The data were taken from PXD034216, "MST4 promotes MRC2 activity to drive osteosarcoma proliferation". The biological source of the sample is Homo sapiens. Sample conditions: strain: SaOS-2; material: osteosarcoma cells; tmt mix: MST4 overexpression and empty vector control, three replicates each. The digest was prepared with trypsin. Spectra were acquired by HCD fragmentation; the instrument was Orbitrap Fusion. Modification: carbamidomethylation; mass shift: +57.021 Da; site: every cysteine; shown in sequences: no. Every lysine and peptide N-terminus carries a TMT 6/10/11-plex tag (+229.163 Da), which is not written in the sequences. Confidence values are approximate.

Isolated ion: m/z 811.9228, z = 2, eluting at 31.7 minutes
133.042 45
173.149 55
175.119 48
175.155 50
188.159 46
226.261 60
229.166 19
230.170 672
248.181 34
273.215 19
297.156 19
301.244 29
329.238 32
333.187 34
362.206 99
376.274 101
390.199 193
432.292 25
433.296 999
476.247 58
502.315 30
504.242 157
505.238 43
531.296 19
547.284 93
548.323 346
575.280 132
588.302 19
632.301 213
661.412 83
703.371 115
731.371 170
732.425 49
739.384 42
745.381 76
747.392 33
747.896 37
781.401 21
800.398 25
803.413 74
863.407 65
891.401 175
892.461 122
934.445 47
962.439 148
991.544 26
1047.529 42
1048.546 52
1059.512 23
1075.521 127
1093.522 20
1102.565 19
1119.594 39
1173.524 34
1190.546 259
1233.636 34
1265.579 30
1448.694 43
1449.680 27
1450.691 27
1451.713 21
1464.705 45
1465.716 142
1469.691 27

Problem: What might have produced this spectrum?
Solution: CNAGVCALN(+0.98)GK
Estimated confidence: confident, 99%

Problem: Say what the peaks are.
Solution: C(cam) immonium = 133.042; tag ion = 230.170; a1 = 362.206; y1 = 376.274; b1 = 390.199; y2 = 433.296; a2 = 476.247; b2 = 504.242; y3-NH3 = 531.296; a3 = 547.284; y3 = 548.323; b3 = 575.280; b4 = 632.301; y4 = 661.412; a5 = 703.371; b5 = 731.371; precursor-NH3++ = 803.413; a6 = 863.407; b6 = 891.401; y6 = 892.461; a7 = 934.445; b7 = 962.439; y7 = 991.544; a8 = 1047.529; b8 = 1075.521; y9-NH3 = 1102.565; y9 = 1119.594; b9-NH3 = 1173.524; b9 = 1190.546; y10 = 1233.636

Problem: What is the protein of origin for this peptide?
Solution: Influenza virus NS1A-binding protein (IVNS1ABP, Q9Y6Y0), residues 454 to 464.

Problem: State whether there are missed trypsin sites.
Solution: No.

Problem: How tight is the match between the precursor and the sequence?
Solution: The mass error is -0.7 ppm, as the calculated m/z is 811.9234.